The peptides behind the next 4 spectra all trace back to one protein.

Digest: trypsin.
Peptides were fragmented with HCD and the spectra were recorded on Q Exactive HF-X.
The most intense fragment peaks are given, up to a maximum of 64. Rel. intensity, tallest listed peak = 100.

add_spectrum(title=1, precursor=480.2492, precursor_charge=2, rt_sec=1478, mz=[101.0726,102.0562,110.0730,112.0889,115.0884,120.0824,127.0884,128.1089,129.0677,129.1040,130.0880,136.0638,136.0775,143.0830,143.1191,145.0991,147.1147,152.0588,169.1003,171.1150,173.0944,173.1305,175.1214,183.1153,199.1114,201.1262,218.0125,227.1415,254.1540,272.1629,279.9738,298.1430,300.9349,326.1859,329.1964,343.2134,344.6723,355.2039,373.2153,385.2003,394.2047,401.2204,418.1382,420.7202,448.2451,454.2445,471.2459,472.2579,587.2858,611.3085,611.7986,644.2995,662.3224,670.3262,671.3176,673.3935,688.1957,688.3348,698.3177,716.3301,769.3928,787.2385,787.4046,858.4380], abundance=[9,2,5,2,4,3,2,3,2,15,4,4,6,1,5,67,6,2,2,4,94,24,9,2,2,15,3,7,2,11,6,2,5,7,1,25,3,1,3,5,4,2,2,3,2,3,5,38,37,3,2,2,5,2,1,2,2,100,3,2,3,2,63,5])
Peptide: TAVTDEPAR
Est. probability: 99%
What each peak is: imm E 102.0562; imm R-NH3 112.0889; internal AV-CO 143.1191; a2 145.0991; internal PA 169.1003; internal AV 171.1150; b2 173.0944; internal VT-CO 173.1305; y1 175.1214; internal VT-H2O 183.1153; internal VT 201.1262; b3-H2O 254.1540; b3 272.1629; internal EPA 298.1430; y3-NH3 326.1859; y3 343.2134; y6²⁺ 344.6723; b4-H2O 355.2039; b4 373.2153; y7-H2O²⁺ 385.2003; y7²⁺ 394.2047; y8-H2O²⁺ 420.7202; y4-H2O 454.2445; precursor-H2O²⁺ 471.2459; y4 472.2579; y5 587.2858; y6-H2O 670.3262; y6 688.3348; y7-H2O 769.3928; y7 787.4046; y8 858.4380

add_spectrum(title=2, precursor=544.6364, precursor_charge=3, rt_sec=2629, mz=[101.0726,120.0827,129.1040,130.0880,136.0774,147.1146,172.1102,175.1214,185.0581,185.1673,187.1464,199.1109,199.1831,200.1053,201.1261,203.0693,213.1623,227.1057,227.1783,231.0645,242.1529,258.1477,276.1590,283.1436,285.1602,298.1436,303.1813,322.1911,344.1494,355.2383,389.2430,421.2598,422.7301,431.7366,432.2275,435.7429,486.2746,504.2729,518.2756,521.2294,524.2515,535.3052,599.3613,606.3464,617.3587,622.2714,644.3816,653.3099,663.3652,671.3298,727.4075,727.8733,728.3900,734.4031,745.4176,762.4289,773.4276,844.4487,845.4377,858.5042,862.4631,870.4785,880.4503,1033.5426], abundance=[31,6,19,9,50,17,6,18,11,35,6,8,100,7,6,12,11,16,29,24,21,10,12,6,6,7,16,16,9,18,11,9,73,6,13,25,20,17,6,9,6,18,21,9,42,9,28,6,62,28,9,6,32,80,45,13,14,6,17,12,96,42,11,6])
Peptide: SKGNVIYPEVLEQR
Est. probability: 99%
What each peak is: imm Q 101.0726; imm Y 136.0774; y1 175.1214; b2-NH3 199.1109; y2 303.1813; y3 432.2275; y7²⁺ 435.7429; b5 486.2746; b6 599.3613; y5 644.3816; b7 762.4289; y6 773.4276; y7 870.4785; y8 1033.5426
Another precursor seems to contribute: DDIQIDIEK (2+, m/z 544.78): y1 147.1146; b2 231.0645; y2 276.1590; b3 344.1494; y3 389.2430; y4 504.2729; y5 617.3587; y6 745.4176; y7 858.5042

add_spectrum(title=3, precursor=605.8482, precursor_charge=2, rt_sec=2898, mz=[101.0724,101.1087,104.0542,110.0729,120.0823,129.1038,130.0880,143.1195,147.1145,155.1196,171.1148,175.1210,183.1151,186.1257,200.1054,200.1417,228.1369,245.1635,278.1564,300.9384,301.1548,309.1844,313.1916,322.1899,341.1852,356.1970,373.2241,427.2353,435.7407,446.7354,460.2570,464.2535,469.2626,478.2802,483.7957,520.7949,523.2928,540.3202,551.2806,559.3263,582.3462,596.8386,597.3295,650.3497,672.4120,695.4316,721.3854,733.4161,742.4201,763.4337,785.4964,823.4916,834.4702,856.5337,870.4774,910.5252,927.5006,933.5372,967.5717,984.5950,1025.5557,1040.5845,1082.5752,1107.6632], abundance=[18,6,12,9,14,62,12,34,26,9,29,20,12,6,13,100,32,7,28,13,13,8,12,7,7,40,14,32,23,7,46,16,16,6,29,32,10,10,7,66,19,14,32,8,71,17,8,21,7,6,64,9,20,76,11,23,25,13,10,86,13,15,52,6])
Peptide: AVIGHGWLVMK
Est. probability: 99%
What each peak is: imm K 101.1087; imm M 104.0542; imm H 110.0729; y1-H2O 129.1038; y1-NH3 130.0880; a2 143.1195; y1 147.1145; b2 171.1148; y2 278.1564; y7²⁺ 435.7407; y8²⁺ 464.2535; b5 478.2802; y9²⁺ 520.7949; precursor-H2O²⁺ 596.8386; precursor-NH3²⁺ 597.3295; b7 721.3854; y6 733.4161; b8 834.4702; y7 870.4774; y8 927.5006; b9 933.5372; y9 1040.5845
Another precursor seems to contribute: NIQALIVSPTR (2+, m/z 606.37): y1 175.1210; b2 228.1369; b3 356.1970; y3 373.2241; b4 427.2353; y4 460.2570; b5 540.3202; y5 559.3263; y6 672.4120; y7 785.4964; y8 856.5337; y9 984.5950

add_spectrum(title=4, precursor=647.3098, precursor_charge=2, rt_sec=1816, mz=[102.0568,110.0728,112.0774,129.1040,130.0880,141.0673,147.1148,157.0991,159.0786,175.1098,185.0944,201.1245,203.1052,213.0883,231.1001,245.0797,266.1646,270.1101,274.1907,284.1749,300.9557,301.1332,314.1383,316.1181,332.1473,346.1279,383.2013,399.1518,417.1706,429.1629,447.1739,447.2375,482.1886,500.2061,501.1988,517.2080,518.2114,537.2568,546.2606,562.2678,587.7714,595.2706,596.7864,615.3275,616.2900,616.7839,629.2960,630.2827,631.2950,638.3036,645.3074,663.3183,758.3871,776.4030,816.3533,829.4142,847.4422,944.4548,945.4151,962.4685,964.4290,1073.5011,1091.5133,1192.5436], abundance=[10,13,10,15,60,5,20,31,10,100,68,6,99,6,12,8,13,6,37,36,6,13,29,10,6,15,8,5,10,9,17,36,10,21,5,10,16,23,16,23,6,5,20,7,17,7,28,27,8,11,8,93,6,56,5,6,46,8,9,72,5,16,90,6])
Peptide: TTEDAITDYHK
Est. probability: 99%
What each peak is: imm E 102.0568; imm H 110.0728; y1-H2O 129.1040; y1-NH3 130.0880; y1 147.1148; a2 175.1098; b2-H2O 185.0944; b2 203.1052; internal TE-H2O 213.0883; internal TE 231.1001; internal ED 245.0797; y2-H2O 266.1646; y2 284.1749; internal YH 301.1332; b3-H2O 314.1383; internal EDA 316.1181; b3 332.1473; internal TED 346.1279; b4-H2O 429.1629; b4 447.1739; y3 447.2375; b5-H2O 500.2061; internal TDYH 517.2080; b5 518.2114; y9-H2O²⁺ 537.2568; y9²⁺ 546.2606; y4 562.2678; y10-H2O²⁺ 587.7714; y10²⁺ 596.7864; b6 631.2950; precursor-H2O²⁺ 638.3036; y5-H2O 645.3074; y5 663.3183; y6-H2O 758.3871; y6 776.4030; y7 847.4422; y8-H2O 944.4548; y8 962.4685; y9-H2O 1073.5011; y9 1091.5133

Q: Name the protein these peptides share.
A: Methionine--tRNA ligase (metG, A0AB35FXN5, Leuconostoc gelidum).

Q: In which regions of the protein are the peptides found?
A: AVIGHGWLVMK (328-338), SKGNVIYPEVLEQR (345-358), TTEDAITDYHK (433-443), TAVTDEPAR (586-594).

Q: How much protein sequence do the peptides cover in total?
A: Residue count: 45 covered of 703 total (6%).